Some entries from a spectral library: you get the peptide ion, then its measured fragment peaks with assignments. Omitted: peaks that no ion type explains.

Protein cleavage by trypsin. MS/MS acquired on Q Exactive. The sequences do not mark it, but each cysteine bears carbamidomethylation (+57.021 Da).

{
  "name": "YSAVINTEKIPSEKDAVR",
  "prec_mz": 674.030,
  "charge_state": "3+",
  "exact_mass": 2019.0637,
  "productMz": [102.055, 136.076, 143.118, 159.077, 171.113, 175.119, 185.164, 188.103, 198.088, 213.161, 216.098, 223.108, 228.135, 233.093, 240.134, 251.103, 258.146, 304.130, 311.171, 322.141, 327.130, 327.205, 329.182, 345.140, 345.225, 359.192, 371.228, 393.214, 421.208, 442.233, 458.225, 460.254, 472.276, 473.236, 588.344, 800.442, 804.417, 849.964, 884.451, 901.476, 1014.557, 1142.647, 1271.680, 1372.762, 1486.786],
  "rel": [35, 585, 70, 33, 34, 90, 13, 25, 39, 13, 85, 147, 54, 285, 103, 83, 124, 207, 13, 85, 16, 15, 39, 33, 115, 28, 13, 49, 12, 17, 18, 32, 24, 13, 70, 15, 79, 11, 45, 1000, 126, 46, 36, 13, 93],
  "ann": ["immonium E", "immonium Y", "internal AV-CO", "internal SA", "internal AV", "y1", "internal VI-CO", "internal NT-CO", "internal NT-H2O", "internal VI", "internal NT", "a2", "internal IN", "b2-H2O", "internal EK-H2O", "b2", "internal EK", "b3-H2O", "internal INT-H2O", "b3", "internal NTE-H2O", "internal VIN", "internal INT", "internal NTE", "y3", "y6^2", "internal EKI", "a4", "b4", "y4-H2O", "internal INTE", "y4", "internal TEKI", "internal NTEK", "y5", "y14^2", "y7", "y15^2", "y8-NH3", "y8", "y9", "y10", "y11", "y12", "y13"]
}
Confidence: confident, 99%